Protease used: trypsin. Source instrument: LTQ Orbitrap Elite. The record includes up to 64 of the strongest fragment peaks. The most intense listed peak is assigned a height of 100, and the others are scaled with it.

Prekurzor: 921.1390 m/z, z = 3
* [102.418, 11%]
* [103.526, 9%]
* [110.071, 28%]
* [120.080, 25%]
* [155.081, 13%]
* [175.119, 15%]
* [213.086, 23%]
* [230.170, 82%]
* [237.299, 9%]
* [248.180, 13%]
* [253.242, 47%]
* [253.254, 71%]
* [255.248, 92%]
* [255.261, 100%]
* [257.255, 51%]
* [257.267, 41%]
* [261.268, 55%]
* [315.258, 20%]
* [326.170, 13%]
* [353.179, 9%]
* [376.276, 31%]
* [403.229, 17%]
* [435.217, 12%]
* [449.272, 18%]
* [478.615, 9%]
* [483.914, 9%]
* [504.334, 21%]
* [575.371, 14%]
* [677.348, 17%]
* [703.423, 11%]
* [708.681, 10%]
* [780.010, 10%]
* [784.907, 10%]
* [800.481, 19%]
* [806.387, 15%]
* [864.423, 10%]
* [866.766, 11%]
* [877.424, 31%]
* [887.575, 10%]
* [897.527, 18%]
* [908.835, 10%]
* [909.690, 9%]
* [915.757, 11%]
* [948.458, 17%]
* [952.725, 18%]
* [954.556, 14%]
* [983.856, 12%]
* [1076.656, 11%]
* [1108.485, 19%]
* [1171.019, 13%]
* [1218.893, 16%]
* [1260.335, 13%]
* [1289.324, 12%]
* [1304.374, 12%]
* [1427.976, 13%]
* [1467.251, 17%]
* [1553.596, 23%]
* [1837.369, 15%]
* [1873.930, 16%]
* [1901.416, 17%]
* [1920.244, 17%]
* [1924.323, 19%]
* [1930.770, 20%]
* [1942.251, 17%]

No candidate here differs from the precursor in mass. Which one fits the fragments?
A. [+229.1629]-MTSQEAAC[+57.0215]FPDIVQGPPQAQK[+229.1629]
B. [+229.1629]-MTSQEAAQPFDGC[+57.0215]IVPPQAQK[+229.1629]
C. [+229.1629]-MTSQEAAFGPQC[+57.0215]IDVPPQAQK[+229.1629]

Answer: A
Matched b and y ions: 13 for A, 11 for B and 11 for C.

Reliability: 0.99
Identified fragments: 120.080 [F immonium] | 230.170 [tag ion] | 376.276 [y1] | 449.272 [y6^2] | 504.334 [y2] | 575.371 [y3] | 677.348 [b4] | 703.423 [y4] | 800.481 [y5] | 806.387 [b5] | 877.424 [b6] | 897.527 [y6] | 948.458 [b7] | 954.556 [y7] | 1108.485 [b8]